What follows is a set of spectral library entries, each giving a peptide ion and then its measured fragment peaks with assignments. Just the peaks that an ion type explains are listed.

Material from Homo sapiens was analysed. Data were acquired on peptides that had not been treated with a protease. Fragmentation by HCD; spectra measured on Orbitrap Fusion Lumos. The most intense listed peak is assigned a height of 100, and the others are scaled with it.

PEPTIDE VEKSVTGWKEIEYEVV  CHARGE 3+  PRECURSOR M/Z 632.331
pk 118.086 89 y1;
pk 136.076 91 imm. Y;
pk 201.123 62 a2;
pk 217.155 77 y2;
pk 229.118 50 b2;
pk 357.213 24 b3;
pk 500.272 25 internal KEIE;
pk 525.305 22 b5-H2O;
pk 543.315 22 b5;
pk 629.345 27 b11^2;
pk 644.367 33 b6;
pk 693.867 77 b12^2;
pk 726.368 20 y12^2;
pk 775.398 55 b13^2;
pk 830.916 21 b14-H2O^2;
pk 839.921 88 b14^2;
pk 840.420 100 b14^2 iso1;
pk 887.466 56 b8;
pk 889.457 27 b15^2;
pk 1144.600 19 b10;
pk 1386.724 22 b12
Match probability: 0.99

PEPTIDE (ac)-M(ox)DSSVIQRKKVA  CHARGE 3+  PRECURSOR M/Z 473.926
pk 159.113 4 y3^2;
pk 162.058 9 a1;
pk 187.108 10 internal SV;
pk 189.124 7 y2;
pk 190.053 63 b1;
pk 317.219 5 y3;
pk 421.783 5 y7^2;
pk 452.593 37 p-CH4SO^3;
pk 471.315 5 y8^2;
pk 514.833 17 y9^2;
pk 558.349 28 y10^2;
pk 601.414 5 y5;
pk 606.856 12 y11-H2O^2;
pk 607.357 13 y11-H2O^2 iso1;
pk 615.862 100 y11^2;
pk 729.475 16 y6;
pk 842.557 23 y7;
pk 941.623 5 y8
Match probability: 0.99

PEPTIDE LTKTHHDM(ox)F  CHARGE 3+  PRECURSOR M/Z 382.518
pk 110.071 24 imm. H;
pk 120.081 100 imm. F;
pk 166.086 23 y1;
pk 187.144 19 a2;
pk 215.139 10 b2;
pk 249.123 7 y2-CH4SO;
pk 376.173 5 internal THH;
pk 417.216 34 b7^2;
pk 468.252 5 internal TKTH;
pk 484.732 27 y8-CH4SO^2;
pk 491.199 12 internal THHD;
pk 501.210 12 y4-CH4SO;
pk 516.731 5 y8^2;
pk 517.234 5 y8^2 iso1;
pk 565.207 11 y4;
pk 638.269 7 y5-CH4SO;
pk 739.314 25 y6-CH4SO;
pk 803.308 9 y6
Match probability: 0.99